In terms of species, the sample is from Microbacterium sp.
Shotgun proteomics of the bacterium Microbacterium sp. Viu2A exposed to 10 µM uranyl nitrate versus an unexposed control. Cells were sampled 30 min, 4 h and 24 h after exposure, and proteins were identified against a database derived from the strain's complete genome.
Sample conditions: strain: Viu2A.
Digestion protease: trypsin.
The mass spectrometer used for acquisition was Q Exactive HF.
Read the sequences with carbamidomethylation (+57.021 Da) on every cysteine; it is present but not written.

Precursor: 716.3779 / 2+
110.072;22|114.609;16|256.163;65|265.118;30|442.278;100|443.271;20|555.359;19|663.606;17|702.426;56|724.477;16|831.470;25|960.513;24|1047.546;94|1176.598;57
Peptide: AALESEEFLPAVR, probability 99%
Mods: none | Share of listed intensity explained: 78% | Bond coverage: 7 of 12 | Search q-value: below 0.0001 | Measured neutral mass: 1430.741 Da | Stretches of unproven order: A1-L3, P10-R13
Fragment annotation: 256.163: b3 | 442.278: y4 | 555.359: y5 | 702.426: y6 | 831.470: y7 | 960.513: y8 | 1047.546: y9 | 1176.598: y10